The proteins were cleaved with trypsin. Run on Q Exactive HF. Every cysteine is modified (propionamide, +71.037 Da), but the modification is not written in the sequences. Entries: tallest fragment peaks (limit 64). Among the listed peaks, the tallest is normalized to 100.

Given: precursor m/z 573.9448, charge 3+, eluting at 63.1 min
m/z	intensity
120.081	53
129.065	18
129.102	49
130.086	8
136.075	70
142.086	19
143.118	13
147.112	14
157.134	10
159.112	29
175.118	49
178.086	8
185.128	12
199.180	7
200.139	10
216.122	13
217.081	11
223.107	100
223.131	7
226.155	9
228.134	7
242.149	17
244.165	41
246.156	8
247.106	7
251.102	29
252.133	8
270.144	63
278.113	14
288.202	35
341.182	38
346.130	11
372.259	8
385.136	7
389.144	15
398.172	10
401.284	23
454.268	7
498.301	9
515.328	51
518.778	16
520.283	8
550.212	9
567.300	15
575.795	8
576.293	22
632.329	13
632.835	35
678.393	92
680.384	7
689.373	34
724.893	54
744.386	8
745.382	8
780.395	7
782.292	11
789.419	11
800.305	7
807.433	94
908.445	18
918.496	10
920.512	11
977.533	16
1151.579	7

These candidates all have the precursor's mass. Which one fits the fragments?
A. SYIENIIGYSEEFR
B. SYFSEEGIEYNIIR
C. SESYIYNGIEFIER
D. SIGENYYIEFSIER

Candidate B.

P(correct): 99%
Peak annotations: Imm-F at 120.08, Imm-Y at 136.08, y1 at 175.12, internal-NI-CO at 200.14, internal-SE at 217.08, a2 at 223.11, internal-NI at 228.13, b2 at 251.10, internal-YN at 278.11, y2 at 288.20, b3 at 398.17, y3 at 401.28, y4-NH3 at 498.30, y4 at 515.33, y5 at 678.39, b7-H2O at 782.29, y6-H2O at 789.42, b7 at 800.31, y6 at 807.43, y7 at 920.51, y8 at 977.53